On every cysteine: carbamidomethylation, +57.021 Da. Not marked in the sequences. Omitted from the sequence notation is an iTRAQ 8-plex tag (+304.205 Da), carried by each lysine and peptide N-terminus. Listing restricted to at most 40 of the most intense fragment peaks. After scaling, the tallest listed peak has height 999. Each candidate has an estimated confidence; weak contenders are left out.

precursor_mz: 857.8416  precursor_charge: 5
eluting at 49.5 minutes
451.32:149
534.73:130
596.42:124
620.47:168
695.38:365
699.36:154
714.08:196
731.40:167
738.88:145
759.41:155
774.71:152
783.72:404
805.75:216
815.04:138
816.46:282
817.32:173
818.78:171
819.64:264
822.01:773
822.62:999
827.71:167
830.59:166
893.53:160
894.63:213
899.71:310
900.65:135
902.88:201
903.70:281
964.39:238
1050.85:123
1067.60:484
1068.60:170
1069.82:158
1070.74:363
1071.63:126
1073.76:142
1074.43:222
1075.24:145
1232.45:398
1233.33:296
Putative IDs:
- SEGEGEAATADDGAASVPGAVPKPW[+31.9898]QVPAPASEVQIR | 35%
Measured neutral mass: 4284.172 Da
Peak assignments: 731.40 [y6], 822.01 [y20+++], 893.53 [b6], 899.71 [y8], 900.65 [y8 isotope], 964.39 [b7], 1050.85 [y28+++], 1067.60 [y10], 1068.60 [y10 isotope], 1074.43 [b21++], 1232.45 [y20++]

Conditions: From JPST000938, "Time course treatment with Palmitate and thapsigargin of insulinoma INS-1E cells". The sample was obtained from Rattus rattus. The sample: material: INS-1E insulinoma cells; strain: INS-1E. Enzyme used for proteolysis: trypsin. MS2 spectra: CID, acquired on LTQ Orbitrap Velos. Low-resolution MS/MS; allow 0.5 m/z on fragment masses.